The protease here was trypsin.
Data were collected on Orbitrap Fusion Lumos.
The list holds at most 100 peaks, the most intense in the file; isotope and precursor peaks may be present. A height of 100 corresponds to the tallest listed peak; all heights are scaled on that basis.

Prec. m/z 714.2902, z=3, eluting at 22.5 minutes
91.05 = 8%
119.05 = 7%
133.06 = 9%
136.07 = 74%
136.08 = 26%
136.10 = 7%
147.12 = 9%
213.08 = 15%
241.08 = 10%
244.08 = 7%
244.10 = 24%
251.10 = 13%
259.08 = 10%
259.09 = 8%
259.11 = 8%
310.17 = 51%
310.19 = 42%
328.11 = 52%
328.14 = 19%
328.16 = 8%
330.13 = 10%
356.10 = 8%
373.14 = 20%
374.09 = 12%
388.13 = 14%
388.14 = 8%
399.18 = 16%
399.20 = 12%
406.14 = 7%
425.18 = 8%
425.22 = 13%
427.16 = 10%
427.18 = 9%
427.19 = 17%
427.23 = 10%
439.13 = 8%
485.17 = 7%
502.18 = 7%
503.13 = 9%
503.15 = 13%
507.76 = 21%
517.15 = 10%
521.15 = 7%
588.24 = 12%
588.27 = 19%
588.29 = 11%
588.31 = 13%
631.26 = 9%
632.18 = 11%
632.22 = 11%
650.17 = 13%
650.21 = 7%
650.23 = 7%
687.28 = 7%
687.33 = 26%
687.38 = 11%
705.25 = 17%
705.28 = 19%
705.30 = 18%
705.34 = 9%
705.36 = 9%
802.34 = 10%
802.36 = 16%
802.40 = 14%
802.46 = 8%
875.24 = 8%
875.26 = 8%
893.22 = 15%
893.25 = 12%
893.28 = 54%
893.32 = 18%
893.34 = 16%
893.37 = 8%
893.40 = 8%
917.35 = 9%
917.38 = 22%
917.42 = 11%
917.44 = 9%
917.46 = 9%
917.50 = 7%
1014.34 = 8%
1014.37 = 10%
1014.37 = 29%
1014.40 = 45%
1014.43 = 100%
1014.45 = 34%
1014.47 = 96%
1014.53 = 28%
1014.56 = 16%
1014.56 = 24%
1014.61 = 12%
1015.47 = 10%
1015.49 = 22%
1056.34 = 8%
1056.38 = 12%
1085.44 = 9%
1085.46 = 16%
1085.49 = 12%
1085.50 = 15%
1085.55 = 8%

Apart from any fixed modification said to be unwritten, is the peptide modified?
Reportable modification: yes; oxidation on M6.

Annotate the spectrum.
y1+ +K = 147.12, y2+ +Y = 310.17, y3+ +D = 425.22, y4+ +Y = 588.27, y5+ +V = 687.33, y6+ +D = 802.36, y7+ +D = 917.38, y8+ +P = 1014.45, y9+ +A = 1085.49, b2+ +DQ = 244.10, b3+ +E = 373.14, b4+ +E = 502.18, b7+ +EM[+15.9949]D = 893.28, b8+ +Y = 1056.34, b3-NH3+ = 356.10, b4-NH3+ = 485.17, b7-H2O+ = 875.26, PDD internal = 328.11, DDV internal = 330.13, EEM[+15.9949]D internal = 521.15, PDDVYD internal = 705.28, Y immonium = 136.07

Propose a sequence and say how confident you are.
DQEEEM[+15.9949]DYAPDDVYDYK (confidence 0.99)

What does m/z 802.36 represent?
Identity of m/z 802.36: y6+ - the last 6 residues (DVYDYK), charge 1+.

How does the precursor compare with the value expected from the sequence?
Calc. m/z 714.2774, error +18.0 ppm.

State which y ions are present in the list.
y1, y2, y3, y4, y5, y6, y7, y8 and y9.

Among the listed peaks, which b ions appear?
b2, b3, b4, b7 and b8.